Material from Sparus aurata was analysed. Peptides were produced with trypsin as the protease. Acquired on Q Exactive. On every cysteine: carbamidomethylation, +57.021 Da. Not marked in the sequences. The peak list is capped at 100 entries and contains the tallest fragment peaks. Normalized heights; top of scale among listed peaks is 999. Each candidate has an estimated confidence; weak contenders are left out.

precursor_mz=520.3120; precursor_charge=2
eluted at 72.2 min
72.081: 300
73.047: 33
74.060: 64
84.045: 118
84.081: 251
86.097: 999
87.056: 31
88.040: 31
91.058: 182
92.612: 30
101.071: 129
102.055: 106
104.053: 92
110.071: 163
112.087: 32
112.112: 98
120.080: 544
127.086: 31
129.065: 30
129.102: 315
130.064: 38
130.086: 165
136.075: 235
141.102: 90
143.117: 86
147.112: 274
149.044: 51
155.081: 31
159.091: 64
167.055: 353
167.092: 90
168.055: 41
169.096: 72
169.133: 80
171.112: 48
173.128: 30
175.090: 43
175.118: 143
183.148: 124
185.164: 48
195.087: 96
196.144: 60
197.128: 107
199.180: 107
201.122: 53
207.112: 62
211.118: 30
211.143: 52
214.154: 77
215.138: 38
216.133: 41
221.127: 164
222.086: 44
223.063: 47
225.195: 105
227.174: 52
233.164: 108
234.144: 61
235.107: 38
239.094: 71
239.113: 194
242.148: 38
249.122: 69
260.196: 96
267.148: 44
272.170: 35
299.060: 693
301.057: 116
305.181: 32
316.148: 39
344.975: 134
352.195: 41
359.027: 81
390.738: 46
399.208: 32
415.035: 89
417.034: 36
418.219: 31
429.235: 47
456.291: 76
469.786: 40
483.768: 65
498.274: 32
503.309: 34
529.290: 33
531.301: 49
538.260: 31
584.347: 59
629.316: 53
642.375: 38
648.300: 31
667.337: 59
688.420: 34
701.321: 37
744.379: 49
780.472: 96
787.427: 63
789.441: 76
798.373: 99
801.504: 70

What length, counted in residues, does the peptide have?
Residue count: 9.

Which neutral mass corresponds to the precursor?
First m/z − 1.00728, then × 2: 1038.609 Da.

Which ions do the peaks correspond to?
- 74.060: a1
- 84.081: imm K-17
- 86.097: imm L/I
- 88.040: imm D
- 110.071: imm H
- 129.102: y1-18
- 130.086: y1-17
- 147.112: y1
- 211.118: a2
- 239.113: b2
- 260.196: y2
- 316.148: int(LSD)
- 352.195: b3
- 429.235: int(LSDI)
- 469.786: y8^2
- 667.337: b6
- 688.420: y6
- 801.504: y7

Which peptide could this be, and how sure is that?
THLSDIILK, probability 0.99

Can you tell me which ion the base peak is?
m/z 86.097, ion imm L/I, the immonium ion of leucine or isoleucine.

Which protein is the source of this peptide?
Protein RRP5 homolog (PDCD11, A0A671UAU2), residues 488 to 496.